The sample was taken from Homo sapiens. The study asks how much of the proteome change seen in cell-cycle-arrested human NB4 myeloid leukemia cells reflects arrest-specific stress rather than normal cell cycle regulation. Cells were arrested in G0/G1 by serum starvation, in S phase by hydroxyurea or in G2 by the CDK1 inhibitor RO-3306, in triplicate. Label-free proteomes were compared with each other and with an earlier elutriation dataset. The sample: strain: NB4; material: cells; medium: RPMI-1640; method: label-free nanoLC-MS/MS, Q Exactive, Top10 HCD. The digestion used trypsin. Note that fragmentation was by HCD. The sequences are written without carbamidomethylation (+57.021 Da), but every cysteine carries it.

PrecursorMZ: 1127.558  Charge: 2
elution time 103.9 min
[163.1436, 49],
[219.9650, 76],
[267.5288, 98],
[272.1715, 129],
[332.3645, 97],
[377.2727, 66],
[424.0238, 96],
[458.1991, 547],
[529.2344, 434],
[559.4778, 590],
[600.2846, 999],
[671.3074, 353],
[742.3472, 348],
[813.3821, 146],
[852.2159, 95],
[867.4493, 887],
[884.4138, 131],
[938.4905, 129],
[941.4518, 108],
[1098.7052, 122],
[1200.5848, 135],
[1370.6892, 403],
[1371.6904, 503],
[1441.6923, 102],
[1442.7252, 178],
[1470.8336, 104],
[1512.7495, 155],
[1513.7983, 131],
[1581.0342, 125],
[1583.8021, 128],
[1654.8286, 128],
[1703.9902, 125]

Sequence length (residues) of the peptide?
Residues: 24.

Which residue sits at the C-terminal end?
R, arginine.

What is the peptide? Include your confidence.
(carb)-AASNAAAAAAAGLDFAPGLPCAPR, 99%

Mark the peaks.
272.1715 [y2], 458.1991 [b5], 529.2344 [b6], 600.2846 [b7], 671.3074 [b8], 742.3472 [b9], 813.3821 [b10], 867.4493 [y8], 884.4138 [b11], 938.4905 [y9], 941.4518 [b12], 1200.5848 [y11], 1370.6892 [y13], 1371.6904 [y13 13C], 1512.7495 [y15], 1583.8021 [y16], 1654.8286 [b19]

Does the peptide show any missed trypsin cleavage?
There are none.

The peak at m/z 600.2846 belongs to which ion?
That's b7 at m/z 600.2846, in other words the first 7 residues (AASNAAA), charge 1+.

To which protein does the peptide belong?
Homeobox protein unc-4 homolog (UNCX, A6NJT0), residues 347 to 370.